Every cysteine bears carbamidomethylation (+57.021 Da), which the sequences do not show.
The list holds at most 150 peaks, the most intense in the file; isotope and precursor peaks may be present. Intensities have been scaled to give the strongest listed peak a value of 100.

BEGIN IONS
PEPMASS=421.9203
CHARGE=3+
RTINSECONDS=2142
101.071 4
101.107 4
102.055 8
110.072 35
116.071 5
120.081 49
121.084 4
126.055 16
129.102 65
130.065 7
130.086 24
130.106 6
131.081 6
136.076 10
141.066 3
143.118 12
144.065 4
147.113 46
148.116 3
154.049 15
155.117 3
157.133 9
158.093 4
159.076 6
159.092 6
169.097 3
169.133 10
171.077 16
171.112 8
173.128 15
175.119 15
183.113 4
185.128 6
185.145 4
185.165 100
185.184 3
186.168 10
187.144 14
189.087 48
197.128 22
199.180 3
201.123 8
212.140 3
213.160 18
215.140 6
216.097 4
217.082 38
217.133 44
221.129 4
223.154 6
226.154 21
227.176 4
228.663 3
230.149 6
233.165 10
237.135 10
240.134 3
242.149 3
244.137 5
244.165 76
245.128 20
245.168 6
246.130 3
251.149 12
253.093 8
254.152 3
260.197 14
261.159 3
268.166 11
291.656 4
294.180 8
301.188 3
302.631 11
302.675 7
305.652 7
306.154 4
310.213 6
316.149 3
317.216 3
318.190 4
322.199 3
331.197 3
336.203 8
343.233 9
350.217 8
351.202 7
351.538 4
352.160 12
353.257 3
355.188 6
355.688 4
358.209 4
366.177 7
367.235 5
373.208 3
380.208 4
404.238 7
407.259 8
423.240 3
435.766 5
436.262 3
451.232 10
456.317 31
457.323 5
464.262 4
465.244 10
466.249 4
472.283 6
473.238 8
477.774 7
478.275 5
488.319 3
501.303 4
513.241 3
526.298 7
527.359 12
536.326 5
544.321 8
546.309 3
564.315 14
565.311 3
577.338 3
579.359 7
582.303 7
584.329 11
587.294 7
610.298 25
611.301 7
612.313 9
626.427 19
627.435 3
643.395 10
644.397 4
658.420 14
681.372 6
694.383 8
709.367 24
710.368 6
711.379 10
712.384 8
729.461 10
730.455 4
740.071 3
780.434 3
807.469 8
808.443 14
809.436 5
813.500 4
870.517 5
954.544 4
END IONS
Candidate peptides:
1) LVPFLDHVVPK (confident)
Modifications: none
Mass error: +0.3 ppm
Explained intensity: 43%
Backbone bonds with an ion: 8 of 10
From protein: Propionyl-CoA carboxylase beta chain, mitochondrial (EmuJ_000506900, A0A068Y3Q9)
Position in protein: 292-302
Protein's organism: Echinococcus multilocularis
Neutral mass: 1262.739 Da
Order not shown by the fragments: L1-V2, H7-V8
Fragment annotation: 101.107 (immonium K); 110.072 (immonium H); 120.081 (immonium F); 121.084 (immonium F 13C); 129.102 (y1-18); 130.086 (y1-17); 130.106 (y1-18 13C); 147.113 (y1); 148.116 (y1 13C); 185.165 (a2); 186.168 (a2 13C); 213.160 (b2); 226.154 (y2-18); 244.165 (y2); 245.168 (y2 13C); 310.213 (b3); 336.203 (int HVV); 343.233 (y3); 351.202 (y9^3); 351.538 (y9^3 13C); 352.160 (int DHV); 358.209 (int PFL); 366.177 (int LDH); 404.238 (y7^2); 451.232 (int DHVV); 465.244 (int LDHV); 466.249 (int LDHV 13C); 473.238 (int PFLD); 477.774 (y8^2); 478.275 (y8^2 13C); 513.241 (int FLDH); 526.298 (y9^2); 579.359 (y5); 610.298 (int PFLDH); 611.301 (int PFLDH 13C); 694.383 (y6); 709.367 (int PFLDHV); 710.368 (int PFLDHV 13C); 807.469 (y7); 954.544 (y8)

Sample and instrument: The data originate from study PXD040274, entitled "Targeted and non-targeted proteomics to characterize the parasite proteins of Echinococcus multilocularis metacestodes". Origin (species): Echinococcus multilocularis. Sample conditions: material: metacestode vesicle tissue; method: nanoLC C18, Q Exactive, data-dependent label-free. Digestion was done with trypsin. The method of fragmentation was HCD.